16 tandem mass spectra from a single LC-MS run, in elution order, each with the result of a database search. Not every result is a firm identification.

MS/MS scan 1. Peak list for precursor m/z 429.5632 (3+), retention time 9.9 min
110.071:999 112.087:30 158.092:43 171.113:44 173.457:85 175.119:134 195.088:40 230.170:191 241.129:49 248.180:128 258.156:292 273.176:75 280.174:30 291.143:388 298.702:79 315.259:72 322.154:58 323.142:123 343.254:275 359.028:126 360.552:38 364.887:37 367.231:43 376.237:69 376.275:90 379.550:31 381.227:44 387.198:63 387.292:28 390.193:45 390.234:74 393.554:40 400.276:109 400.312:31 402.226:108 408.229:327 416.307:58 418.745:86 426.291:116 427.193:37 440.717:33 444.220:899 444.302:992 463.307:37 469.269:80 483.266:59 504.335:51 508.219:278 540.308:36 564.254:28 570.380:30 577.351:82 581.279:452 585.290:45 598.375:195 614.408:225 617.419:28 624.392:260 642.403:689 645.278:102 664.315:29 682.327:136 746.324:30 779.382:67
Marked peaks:
175.119: y1 +R
322.154: y2 +M[Oxidation]
508.219: y4 +GE
645.278: y5 +H
323.142: y5++
746.324: y6 +T
343.254: b1 +[TMT6plex]-L
444.302: b2 +T
642.403: b4 +PT
390.234: b5++ +H
418.745: b6++ +G
483.266: b7++ +E
158.092: y1-NH3
258.156: y2-CH4SO
387.198: y3-CH4SO
444.220: y4-CH4SO
581.279: y5-CH4SO
291.143: y5-CH4SO++
682.327: y6-CH4SO
779.382: y7-CH4SO
426.291: b2-H2O
624.392: b4-H2O
381.227: b5-H2O++
315.259: a1
416.307: a2
614.408: a4
408.229: p-CH4SO+++
195.088: internal HG
110.071: imm H
112.087: imm R-NH3
230.170: intact tag
Call: [TMT6plex]-LTPTHGEM[Oxidation]R
ID confidence: 99%
Not ruled out: none found
Chemical formula: C51[13C]4H92N15[15N]O17S
Mass error: +2.0 ppm
Protein match: ATP-binding cassette sub-family F member 1 (ABCF1, Q8NE71)
Species: Homo sapiens

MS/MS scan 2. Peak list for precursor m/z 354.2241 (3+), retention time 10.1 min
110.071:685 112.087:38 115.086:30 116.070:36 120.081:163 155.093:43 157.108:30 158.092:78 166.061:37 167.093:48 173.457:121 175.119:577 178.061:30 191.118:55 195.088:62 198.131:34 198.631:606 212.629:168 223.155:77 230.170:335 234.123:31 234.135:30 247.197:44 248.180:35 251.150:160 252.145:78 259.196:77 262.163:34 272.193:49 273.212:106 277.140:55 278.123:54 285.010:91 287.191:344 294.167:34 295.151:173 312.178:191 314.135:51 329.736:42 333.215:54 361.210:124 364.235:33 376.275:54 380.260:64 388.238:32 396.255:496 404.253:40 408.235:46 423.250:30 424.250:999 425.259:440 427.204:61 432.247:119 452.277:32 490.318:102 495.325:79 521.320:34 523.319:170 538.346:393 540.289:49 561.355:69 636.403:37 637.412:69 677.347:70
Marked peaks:
175.119: y1 +R
312.178: y2 +H
425.259: y3 +L
538.346: y4 +L
637.412: y5 +V
287.191: b1 +[TMT6plex]-G
424.250: b2 +H
212.629: b2++
523.319: b3 +V
262.163: b3++
636.403: b4 +L
157.108: y1-H2O
158.092: y1-NH3
294.167: y2-H2O
295.151: y2-NH3
408.235: y3-NH3
521.320: y4-NH3
259.196: a1
396.255: a2
495.325: a3
223.155: internal LH-CO
251.150: internal LH
364.235: internal LLH
110.071: imm H
112.087: imm R-NH3
230.170: intact tag
Call: [TMT6plex]-GHVLLHR
ID confidence: 99%
Not ruled out: none found
Chemical formula: C45[13C]4H82N15[15N]O10
Mass error: +0.0 ppm
Protein match: N(G),N(G)-dimethylarginine dimethylaminohydrolase 1 (DDAH1, O94760)
Species: Homo sapiens

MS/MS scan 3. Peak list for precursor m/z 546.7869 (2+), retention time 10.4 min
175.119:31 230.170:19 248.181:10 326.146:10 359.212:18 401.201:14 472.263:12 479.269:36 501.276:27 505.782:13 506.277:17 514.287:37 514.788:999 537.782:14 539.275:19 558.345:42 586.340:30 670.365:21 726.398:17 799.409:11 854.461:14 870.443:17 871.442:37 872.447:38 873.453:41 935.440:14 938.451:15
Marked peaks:
175.119: y1 +R
359.212: b1 +[TMT6plex]-E
586.340: b3 +LN
670.365: y6-CH4SO
726.398: b5-CH4SO
854.461: b6-CH4SO
558.345: a3
514.788: p-CH4SO++
537.782: p-H2O++
230.170: intact tag
Call: [TMT6plex]-ELNM[Oxidation]GQR
ID confidence: 90%
Not ruled out: none found
Chemical formula: C41[13C]4H78N13[15N]O15S
Mass error: -0.4 ppm
Protein match: Medium-chain specific acyl-CoA dehydrogenase, mitochondrial (ACADM, P11310)
Species: Homo sapiens

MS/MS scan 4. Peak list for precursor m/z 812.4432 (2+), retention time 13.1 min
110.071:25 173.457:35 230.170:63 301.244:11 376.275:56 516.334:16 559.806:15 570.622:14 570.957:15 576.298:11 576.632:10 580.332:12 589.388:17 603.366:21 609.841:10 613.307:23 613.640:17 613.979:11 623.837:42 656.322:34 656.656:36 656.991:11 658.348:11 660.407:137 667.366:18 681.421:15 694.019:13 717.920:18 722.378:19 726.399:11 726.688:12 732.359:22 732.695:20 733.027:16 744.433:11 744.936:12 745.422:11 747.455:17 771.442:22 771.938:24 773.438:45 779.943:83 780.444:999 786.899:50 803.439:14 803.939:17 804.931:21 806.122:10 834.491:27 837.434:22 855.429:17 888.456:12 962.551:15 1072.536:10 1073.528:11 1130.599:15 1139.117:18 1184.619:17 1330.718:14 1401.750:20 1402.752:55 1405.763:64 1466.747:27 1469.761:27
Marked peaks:
376.275: y1 +K[TMT6plex]
589.388: y4 +GGV
747.455: y6 +SA
834.491: y7 +S
962.551: y8 +Q
660.407: y9++ +K[TMT6plex]
717.920: y10++ +D
726.399: b4-CH4SO
1184.619: b10-CH4SO
780.444: p-CH4SO++
803.439: p-H2O++
803.939: p-NH3++
230.170: intact tag
Call: [Acetyl]-M[Oxidation]DK[TMT6plex]QSSAGGVK[TMT6plex]
ID confidence: 90%
Not ruled out: none found
Chemical formula: C62[13C]8H120N16[15N]2O23S
Mass error: +0.9 ppm

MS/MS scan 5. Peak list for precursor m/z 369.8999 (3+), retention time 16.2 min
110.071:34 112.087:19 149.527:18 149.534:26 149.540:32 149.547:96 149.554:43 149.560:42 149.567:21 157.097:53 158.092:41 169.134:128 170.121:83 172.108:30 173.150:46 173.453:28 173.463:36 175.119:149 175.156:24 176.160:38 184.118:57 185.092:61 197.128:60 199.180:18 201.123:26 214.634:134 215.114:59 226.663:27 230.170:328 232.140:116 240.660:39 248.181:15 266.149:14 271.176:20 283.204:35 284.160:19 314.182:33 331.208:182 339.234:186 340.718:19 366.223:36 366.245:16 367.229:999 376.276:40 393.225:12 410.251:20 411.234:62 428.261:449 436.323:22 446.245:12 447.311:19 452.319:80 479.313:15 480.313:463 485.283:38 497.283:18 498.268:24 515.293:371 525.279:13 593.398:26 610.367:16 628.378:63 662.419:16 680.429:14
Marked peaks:
175.119: y1 +R
232.140: y2 +G
331.208: y3 +V
428.261: y4 +P
214.634: y4++
515.293: y5 +S
628.378: y6 +L
367.229: b1 +[TMT6plex]-H
184.118: b1++
480.313: b2 +L
240.660: b2++
593.398: b3 +L
680.429: b4 +S
340.718: b4++
158.092: y1-NH3
215.114: y2-NH3
314.182: y3-NH3
410.251: y4-H2O
411.234: y4-NH3
497.283: y5-H2O
498.268: y5-NH3
610.367: y6-H2O
662.419: b4-H2O
339.234: a1
452.319: a2
157.097: internal VG
169.134: internal PV-CO
185.092: internal SP
197.128: internal PV
201.123: internal LS
266.149: internal SPV-H2O
284.160: internal SPV
110.071: imm H
112.087: imm R-NH3
230.170: intact tag
Call: [TMT6plex]-HLLSPVGR
ID confidence: 99%
Not ruled out: none found
Chemical formula: C47[13C]4H87N14[15N]O12
Mass error: +1.4 ppm
Protein match: Sphingomyelin phosphodiesterase 4 (SMPD4, Q9NXE4)
Species: Homo sapiens

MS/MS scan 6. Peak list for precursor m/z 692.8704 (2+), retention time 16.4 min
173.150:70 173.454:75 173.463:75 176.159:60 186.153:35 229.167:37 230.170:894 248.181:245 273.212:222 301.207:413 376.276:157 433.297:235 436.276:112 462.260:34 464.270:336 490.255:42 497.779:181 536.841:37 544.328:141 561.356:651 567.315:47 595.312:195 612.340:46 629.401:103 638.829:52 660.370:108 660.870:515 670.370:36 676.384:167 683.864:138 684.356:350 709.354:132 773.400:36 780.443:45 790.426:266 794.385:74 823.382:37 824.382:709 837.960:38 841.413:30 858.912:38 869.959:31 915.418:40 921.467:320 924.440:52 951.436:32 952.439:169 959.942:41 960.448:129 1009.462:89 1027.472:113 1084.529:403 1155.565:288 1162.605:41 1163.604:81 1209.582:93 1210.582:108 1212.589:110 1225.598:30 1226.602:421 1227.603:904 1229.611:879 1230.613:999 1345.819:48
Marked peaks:
376.276: y1 +K[TMT6plex]
433.297: y2 +G
676.384: y4 +EN
790.426: y5 +N
595.312: b3 +[TMT6plex]-M[Oxidation]FA
709.354: b4 +N
952.439: b6 +EN
1009.462: b7 +G
773.400: y5-NH3
567.315: a3
924.440: a6
660.870: p-CH4SO++
683.864: p-H2O++
684.356: p-NH3++
230.170: intact tag
Call: [TMT6plex]-M[Oxidation]FANENGK[TMT6plex]
ID confidence: 70%
Not ruled out: [TMT6plex]-M[Oxidation]FNAENGK[TMT6plex] 5%; anything else 25%

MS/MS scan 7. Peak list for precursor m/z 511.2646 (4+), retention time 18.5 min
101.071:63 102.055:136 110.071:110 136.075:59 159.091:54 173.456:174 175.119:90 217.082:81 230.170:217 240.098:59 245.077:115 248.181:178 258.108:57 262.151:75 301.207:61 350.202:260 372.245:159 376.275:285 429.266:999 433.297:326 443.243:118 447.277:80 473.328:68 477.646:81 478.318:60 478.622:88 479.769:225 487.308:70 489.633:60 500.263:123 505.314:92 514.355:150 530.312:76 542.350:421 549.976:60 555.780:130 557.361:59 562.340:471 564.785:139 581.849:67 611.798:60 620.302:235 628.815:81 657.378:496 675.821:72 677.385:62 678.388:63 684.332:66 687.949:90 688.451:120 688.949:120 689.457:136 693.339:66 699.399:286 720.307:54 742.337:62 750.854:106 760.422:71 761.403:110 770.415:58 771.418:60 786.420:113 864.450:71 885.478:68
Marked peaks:
376.275: y1 +K[TMT6plex]
433.297: y2 +G
562.340: y3 +E
699.399: y4 +H
350.202: y4++
885.478: y5 +W
443.243: y5++
500.263: y6++ +N
564.785: y7++ +E
628.815: y8++ +Q
693.339: y9++ +E
750.854: y10++ +D
301.207: b1 +[TMT6plex]-A
372.245: b2 +A
429.266: b3 +G
542.350: b4 +I
657.378: b5 +D
786.420: b6 +E
555.780: y7-H2O++
620.302: y8-NH3++
684.332: y9-H2O++
742.337: y10-NH3++
514.355: a4
217.082: internal DE-CO
240.098: internal EQ-H2O
245.077: internal DE
258.108: internal EQ
101.071: imm Q
102.055: imm E
110.071: imm H
159.091: imm W
230.170: intact tag
Call: [TMT6plex]-AAGIDEQENWHEGK[TMT6plex]
ID confidence: 99%
Not ruled out: none found
Chemical formula: C83[13C]8H138N22[15N]2O29
Mass error: +1.1 ppm
Protein match: Cytosol aminopeptidase (LAP3, P28838)
Species: Homo sapiens

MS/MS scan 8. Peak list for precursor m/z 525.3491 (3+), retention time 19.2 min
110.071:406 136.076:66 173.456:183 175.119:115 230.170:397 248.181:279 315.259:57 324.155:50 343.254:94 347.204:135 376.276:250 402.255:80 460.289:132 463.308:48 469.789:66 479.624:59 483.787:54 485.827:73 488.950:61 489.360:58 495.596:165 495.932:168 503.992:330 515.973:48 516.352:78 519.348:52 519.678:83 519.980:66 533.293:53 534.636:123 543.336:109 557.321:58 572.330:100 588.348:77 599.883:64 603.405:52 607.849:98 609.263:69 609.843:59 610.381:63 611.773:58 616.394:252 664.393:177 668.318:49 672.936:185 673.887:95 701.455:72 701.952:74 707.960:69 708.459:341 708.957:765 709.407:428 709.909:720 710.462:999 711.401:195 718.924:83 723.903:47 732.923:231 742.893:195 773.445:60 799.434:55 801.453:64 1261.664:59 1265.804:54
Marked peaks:
376.276: y1 +K[TMT6plex]
489.360: y2 +L
516.352: y5++ +ANK[TMT6plex]
616.394: y7++ +AE
343.254: b1 +[TMT6plex]-I
543.336: b3 +AE
599.883: b7++
315.259: a1
519.348: p-H2O+++
519.678: p-NH3+++
230.170: intact tag
Call: [TMT6plex]-IAEANK[TMT6plex]LK[TMT6plex]
ID confidence: 90%
Not ruled out: none found
Chemical formula: C63[13C]12H131N14[15N]3O18
Mass error: +5.3 ppm
Protein match: Erlin-2 (ERLIN2, O94905)
Species: Homo sapiens

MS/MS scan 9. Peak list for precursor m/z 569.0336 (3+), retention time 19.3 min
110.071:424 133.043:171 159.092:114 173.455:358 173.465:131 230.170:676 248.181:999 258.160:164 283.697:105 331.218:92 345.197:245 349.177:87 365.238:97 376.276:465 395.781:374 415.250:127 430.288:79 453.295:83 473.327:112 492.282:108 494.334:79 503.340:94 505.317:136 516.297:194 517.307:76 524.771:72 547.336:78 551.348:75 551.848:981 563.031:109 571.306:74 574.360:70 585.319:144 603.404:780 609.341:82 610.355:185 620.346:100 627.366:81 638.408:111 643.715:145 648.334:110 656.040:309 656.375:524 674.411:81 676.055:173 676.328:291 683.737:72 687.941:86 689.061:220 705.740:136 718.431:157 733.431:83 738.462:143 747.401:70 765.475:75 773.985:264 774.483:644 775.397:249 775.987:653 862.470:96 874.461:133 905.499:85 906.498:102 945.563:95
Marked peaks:
376.276: y1 +K[TMT6plex]
603.404: y4 +GAV
718.431: y5 +D
638.408: y8++ +SLK[TMT6plex]
687.941: y9++ +V
331.218: b1 +[TMT6plex]-T
430.288: b2 +V
494.334: b5++ +SLK[TMT6plex]
551.848: b6++ +D
563.031: p-H2O+++
230.170: intact tag
Call: [TMT6plex]-TVSLK[TMT6plex]DGAVK[TMT6plex]
ID confidence: 95%
Not ruled out: none found
Chemical formula: C68[13C]12H140N15[15N]3O21
Mass error: +2.1 ppm
Protein match: NHL repeat-containing protein 2 (NHLRC2, Q8NBF2)
Species: Homo sapiens

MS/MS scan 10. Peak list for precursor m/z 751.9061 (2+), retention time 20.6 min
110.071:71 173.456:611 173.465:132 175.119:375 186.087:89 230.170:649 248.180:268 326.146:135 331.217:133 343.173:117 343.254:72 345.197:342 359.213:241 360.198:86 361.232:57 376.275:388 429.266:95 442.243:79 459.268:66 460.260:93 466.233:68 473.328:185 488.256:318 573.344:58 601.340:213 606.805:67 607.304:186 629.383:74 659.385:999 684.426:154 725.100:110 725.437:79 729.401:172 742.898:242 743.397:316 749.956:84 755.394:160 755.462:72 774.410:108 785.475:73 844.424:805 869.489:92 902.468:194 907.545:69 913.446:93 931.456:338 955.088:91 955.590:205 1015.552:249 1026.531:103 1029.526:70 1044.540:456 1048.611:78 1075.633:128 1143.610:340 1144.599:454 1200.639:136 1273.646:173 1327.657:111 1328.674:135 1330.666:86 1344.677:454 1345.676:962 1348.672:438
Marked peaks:
175.119: y1 +R
360.198: y3 +GQ
459.268: y4 +V
659.385: y6 +SL
774.410: y7 +D
902.468: y8 +Q
1015.552: y9 +I
1144.599: y10 +E
359.213: b1 +[TMT6plex]-E
488.256: b2 +E
601.340: b3 +I
729.401: b4 +Q
844.424: b5 +D
931.456: b6 +S
1044.540: b7 +L
1143.610: b8 +V
1200.639: b9 +G
343.173: y3-NH3
442.243: y4-NH3
913.446: b6-H2O
1026.531: b7-H2O
331.217: a1
460.260: a2
573.344: a3
742.898: p-H2O++
743.397: p-NH3++
186.087: internal GQ
230.170: intact tag
Call: [TMT6plex]-EEIQDSLVGQR
ID confidence: 99%
Not ruled out: none found
Chemical formula: C60[13C]4H108N17[15N]O23
Mass error: +2.5 ppm
Protein match: Serine/threonine-protein kinase MARK2 (MARK2, Q7KZI7)
Species: Homo sapiens

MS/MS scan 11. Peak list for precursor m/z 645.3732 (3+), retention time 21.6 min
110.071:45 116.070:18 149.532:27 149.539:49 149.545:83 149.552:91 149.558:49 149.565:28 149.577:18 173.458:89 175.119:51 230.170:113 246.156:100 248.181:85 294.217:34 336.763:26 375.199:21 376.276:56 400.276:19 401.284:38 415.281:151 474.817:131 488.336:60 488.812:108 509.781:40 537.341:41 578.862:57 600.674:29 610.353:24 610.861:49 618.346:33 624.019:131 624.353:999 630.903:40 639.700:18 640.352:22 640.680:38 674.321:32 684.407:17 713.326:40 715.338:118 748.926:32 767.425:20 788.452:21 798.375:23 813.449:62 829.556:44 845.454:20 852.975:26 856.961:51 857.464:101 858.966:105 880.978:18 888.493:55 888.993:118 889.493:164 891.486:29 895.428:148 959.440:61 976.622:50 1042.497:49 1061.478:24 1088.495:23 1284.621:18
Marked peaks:
376.276: y1 +K[TMT6plex]
488.336: y4++ +EIK[TMT6plex]
630.903: y7++ +VAD
788.452: y10++ +AED
674.321: b4
959.440: b7 +VAD
1088.495: b8 +E
537.341: y5-NH3++
639.700: p-NH3+++
230.170: intact tag
Call: [TMT6plex]-EAEDVADEIK[TMT6plex]K[TMT6plex]
ID confidence: 90%
Not ruled out: none found
Chemical formula: C76[13C]12H147N16[15N]3O28
Mass error: +0.1 ppm
Protein match: Sperm flagellar protein 2 (SPEF2, Q9C093)
Species: Homo sapiens

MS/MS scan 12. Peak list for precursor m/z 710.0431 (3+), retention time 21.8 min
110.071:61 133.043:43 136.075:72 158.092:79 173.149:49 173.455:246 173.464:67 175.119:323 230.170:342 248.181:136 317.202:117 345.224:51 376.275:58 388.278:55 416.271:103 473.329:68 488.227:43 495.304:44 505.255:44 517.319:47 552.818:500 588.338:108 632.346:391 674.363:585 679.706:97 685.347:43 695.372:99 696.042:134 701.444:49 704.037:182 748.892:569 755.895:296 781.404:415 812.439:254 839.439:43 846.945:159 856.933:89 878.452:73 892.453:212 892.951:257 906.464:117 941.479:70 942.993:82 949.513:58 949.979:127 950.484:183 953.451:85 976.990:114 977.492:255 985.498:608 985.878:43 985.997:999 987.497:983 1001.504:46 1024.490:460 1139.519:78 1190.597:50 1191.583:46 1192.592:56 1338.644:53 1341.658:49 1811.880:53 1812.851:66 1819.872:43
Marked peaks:
175.119: y1 +R
345.224: y3 +VA
505.255: y4 +C[Carbamidomethyl]
781.404: y6 +YL
953.451: y8 +GD
1024.490: y9 +A
1139.519: y10 +D
748.892: y11++ +K[TMT6plex]
856.933: y13++ +TD
906.464: y14++ +V
317.202: b1 +[TMT6plex]-S
416.271: b2 +V
517.319: b3 +T
632.346: b4 +D
495.304: b5++ +K[TMT6plex]
552.818: b6++ +D
588.338: b7++ +A
674.363: b9++ +GD
755.895: b10++ +Y
812.439: b11++ +L
892.453: b12++ +C[Carbamidomethyl]
158.092: y1-NH3
488.227: y4-NH3
388.278: a2
704.037: p-H2O+++
133.043: imm C(cam)
136.075: imm Y
230.170: intact tag
892.951: b12++ isotope
Call: [TMT6plex]-SVTDK[TMT6plex]DAGDYLC[Carbamidomethyl]VAR
ID confidence: 99%
Not ruled out: none found
Chemical formula: C85[13C]8H152N22[15N]2O30S
Mass error: +1.8 ppm
Protein match: Matrix-remodeling-associated protein 5 (MXRA5, Q9NR99)
Species: Homo sapiens

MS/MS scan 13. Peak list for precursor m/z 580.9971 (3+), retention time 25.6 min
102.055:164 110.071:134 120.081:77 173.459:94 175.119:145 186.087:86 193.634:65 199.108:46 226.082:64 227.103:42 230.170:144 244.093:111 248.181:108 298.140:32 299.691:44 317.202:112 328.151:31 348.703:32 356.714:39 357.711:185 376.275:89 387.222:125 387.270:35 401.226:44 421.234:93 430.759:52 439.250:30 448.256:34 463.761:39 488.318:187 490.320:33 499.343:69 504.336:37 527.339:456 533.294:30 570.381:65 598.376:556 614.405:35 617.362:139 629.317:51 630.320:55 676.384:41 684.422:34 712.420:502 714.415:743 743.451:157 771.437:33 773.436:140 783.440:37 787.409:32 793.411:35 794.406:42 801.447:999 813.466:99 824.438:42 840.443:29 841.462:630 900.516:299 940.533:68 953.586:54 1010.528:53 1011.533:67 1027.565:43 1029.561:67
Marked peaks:
175.119: y1 +R
387.270: y3 +VL
488.318: y4 +T
617.362: y5 +E
714.415: y6 +P
357.711: y6++
801.447: y7 +S
401.226: y7++
900.516: y8 +V
1029.561: y9 +E
317.202: b1 +[TMT6plex]-S
527.339: b3 +PL
598.376: b4 +A
712.420: b5 +N
841.462: b6 +E
940.533: b7 +V
1027.565: b8 +S
348.703: y6-H2O++
783.440: y7-H2O
824.438: b6-NH3
1010.528: b8-NH3
499.343: a3
570.381: a4
684.422: a5
813.466: a6
186.087: internal AN
199.108: internal PE-CO
226.082: internal NE-H2O
227.103: internal PE
244.093: internal NE
328.151: internal PET
102.055: imm E
230.170: intact tag
1011.533: b8-NH3 isotope
Call: [TMT6plex]-SPLANEVSPETVLR
ID confidence: 99%
Not ruled out: none found
Chemical formula: C73[13C]4H130N19[15N]O25
Mass error: +4.3 ppm
Protein match: Interferon-inducible GTPase 5 (IRGC, Q6NXR0)
Species: Homo sapiens

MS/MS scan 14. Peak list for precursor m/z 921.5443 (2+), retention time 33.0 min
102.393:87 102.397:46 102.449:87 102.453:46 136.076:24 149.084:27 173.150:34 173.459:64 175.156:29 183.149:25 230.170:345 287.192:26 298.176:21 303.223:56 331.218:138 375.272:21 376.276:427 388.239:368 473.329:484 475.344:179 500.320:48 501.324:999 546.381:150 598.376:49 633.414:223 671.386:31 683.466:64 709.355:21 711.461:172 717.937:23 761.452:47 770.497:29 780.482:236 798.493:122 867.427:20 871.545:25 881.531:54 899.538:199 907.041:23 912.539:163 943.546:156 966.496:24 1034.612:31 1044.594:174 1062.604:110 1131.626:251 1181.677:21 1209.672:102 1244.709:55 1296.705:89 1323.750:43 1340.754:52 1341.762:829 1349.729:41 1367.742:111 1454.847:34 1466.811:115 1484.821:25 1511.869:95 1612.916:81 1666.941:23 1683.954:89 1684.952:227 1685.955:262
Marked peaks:
376.276: y1 +K[TMT6plex]
475.344: y2 +V
546.381: y3 +A
633.414: y4 +S
780.482: y5 +F
943.546: y6 +Y
1044.594: y7 +T
1131.626: y8 +S
1244.709: y9 +L
1341.762: y10 +P
671.386: y10++
1454.847: y11 +L
1511.869: y12 +G
331.218: b1 +[TMT6plex]-T
388.239: b2 +G
501.324: b3 +L
598.376: b4 +P
711.461: b5 +L
798.493: b6 +S
899.538: b7 +T
1062.604: b8 +Y
1209.672: b9 +F
1296.705: b10 +S
1367.742: b11 +A
1466.811: b12 +V
1323.750: y10-H2O
881.531: b7-H2O
1349.729: b11-H2O
303.223: a1
473.329: a3
683.466: a5
770.497: a6
871.545: a7
1034.612: a8
1181.677: a9
912.539: p-H2O++
298.176: internal PLS
709.355: internal PLSTYF
136.076: imm Y
230.170: intact tag
Call: [TMT6plex]-TGLPLSTYFSAVK[TMT6plex]
ID confidence: 99%
Not ruled out: none found
Chemical formula: C81[13C]8H142N16[15N]2O23
Mass error: +2.0 ppm

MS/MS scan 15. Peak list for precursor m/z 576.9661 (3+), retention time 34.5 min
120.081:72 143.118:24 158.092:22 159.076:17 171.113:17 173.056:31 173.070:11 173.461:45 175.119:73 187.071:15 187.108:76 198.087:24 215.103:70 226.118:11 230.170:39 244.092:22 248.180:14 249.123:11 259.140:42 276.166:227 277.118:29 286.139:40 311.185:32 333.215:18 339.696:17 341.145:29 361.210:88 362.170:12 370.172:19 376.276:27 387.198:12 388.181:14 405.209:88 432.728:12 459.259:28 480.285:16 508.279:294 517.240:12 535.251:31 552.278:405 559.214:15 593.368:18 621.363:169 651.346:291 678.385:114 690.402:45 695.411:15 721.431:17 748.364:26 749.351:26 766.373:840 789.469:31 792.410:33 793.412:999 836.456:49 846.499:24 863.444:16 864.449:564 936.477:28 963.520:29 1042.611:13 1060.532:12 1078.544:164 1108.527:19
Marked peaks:
175.119: y1 +R
276.166: y2 +T
405.209: y3 +E
552.278: y4 +F
651.346: y5 +V
766.373: y6 +D
936.477: y8 +AV
1108.527: y10 +GD
361.210: b1 +[TMT6plex]-M
508.279: b2 +F
621.363: b3 +L
678.385: b4 +G
793.412: b5 +D
864.449: b6 +A
963.520: b7 +V
1078.544: b8 +D
158.092: y1-NH3
259.140: y2-NH3
387.198: y3-H2O
388.181: y3-NH3
535.251: y4-NH3
748.364: y6-H2O
749.351: y6-NH3
1060.532: b8-H2O
333.215: a1
480.285: a2
593.368: a3
836.456: a6
143.118: internal LG-CO
159.076: internal DA-CO
171.113: internal LG
173.056: internal GD
187.071: internal DA
187.108: internal VD-CO
215.103: internal VD
244.092: internal GDA
249.123: internal FE-CO
277.118: internal FE
286.139: internal LGD
362.170: internal DVF
120.081: imm F
230.170: intact tag
Call: [TMT6plex]-MFLGDAVDVFETR
ID confidence: 99%
Not ruled out: none found
Chemical formula: C75[13C]4H122N17[15N]O23S
Mass error: +0.5 ppm
Protein match: Nucleoporin p58/p45 (NUP58, Q9BVL2)
Species: Homo sapiens

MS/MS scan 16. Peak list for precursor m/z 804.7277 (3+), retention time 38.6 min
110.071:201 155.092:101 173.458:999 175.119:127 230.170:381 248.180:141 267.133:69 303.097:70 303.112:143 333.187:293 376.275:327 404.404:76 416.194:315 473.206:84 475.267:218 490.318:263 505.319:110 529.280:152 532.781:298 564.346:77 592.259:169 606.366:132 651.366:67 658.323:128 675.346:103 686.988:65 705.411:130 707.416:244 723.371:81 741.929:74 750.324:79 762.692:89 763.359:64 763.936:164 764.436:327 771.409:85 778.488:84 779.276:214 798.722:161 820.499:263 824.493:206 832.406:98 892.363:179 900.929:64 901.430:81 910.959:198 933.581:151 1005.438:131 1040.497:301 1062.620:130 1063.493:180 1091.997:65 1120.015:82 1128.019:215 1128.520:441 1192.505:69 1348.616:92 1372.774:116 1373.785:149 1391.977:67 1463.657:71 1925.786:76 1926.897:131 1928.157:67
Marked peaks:
175.119: y1 +R
333.187: y3 +AS
475.267: y7++
532.781: y8++ +D
675.346: y11++ +LGD
592.259: b3 +[TMT6plex]-SC[Carbamidomethyl]D
750.324: b5 +AS
1063.493: b8 +LAE
1348.616: b11 +LGD
1463.657: b12 +D
910.959: b13++ +K[TMT6plex]
1040.497: b16++ +SGD
798.722: p-H2O+++
230.170: intact tag
Call: [TMT6plex]-SC[Carbamidomethyl]DASLAELGDDK[TMT6plex]SGDASR
ID confidence: 90%
Not ruled out: none found
Chemical formula: C91[13C]8H164N26[15N]2O39S
Mass error: -1.1 ppm
Protein match: A-kinase anchor protein 3 (AKAP3, O75969)
Species: Homo sapiens

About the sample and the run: Species of origin: Homo sapiens. The sample: material: sperm from semen; clinical group: normal. Enzyme used for proteolysis: trypsin. Fragment spectra were generated by HCD and measured on Orbitrap Fusion.